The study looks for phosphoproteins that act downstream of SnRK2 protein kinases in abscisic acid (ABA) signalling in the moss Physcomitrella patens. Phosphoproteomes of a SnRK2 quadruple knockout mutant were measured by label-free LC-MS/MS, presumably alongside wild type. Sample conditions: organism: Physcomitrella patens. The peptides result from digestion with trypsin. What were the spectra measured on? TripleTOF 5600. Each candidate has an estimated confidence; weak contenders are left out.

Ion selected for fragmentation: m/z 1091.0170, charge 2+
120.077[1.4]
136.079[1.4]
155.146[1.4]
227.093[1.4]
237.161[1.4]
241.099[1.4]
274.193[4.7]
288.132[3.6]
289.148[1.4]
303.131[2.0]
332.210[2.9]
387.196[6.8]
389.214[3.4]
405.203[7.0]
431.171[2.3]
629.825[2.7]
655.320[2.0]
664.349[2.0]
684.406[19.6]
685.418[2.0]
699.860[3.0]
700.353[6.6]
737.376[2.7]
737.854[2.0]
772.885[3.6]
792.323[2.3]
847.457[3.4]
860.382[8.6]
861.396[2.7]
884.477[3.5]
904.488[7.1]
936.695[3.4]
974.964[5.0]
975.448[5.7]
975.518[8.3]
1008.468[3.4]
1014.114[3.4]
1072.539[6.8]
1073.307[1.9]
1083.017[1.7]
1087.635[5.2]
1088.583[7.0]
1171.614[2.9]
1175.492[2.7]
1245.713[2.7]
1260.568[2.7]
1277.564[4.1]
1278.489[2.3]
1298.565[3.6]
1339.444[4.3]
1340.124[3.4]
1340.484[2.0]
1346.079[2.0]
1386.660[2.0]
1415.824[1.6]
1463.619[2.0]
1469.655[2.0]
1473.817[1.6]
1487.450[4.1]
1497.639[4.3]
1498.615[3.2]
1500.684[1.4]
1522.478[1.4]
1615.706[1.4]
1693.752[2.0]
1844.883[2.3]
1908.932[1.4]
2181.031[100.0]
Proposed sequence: GLEDM[+15.9949]M[+15.9949]NNGVLAGYPVVDVR
Assignment confidence: 90%
Molecular formula: C92H149N25O32S2
Calculated monoisotopic mass: 2180.0242 Da
Mass error: -2.2 ppm
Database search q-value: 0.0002
Stretches of unproven order: G1-L11, P15-V16, D18-R20
Matched peaks: 389.214 (y3), 684.406 (y6), 847.457 (y7), 904.488 (y8), 975.518 (y9), 1277.564 (b12), 1497.639 (b14), 1693.752 (b16), 2181.031 (precursor)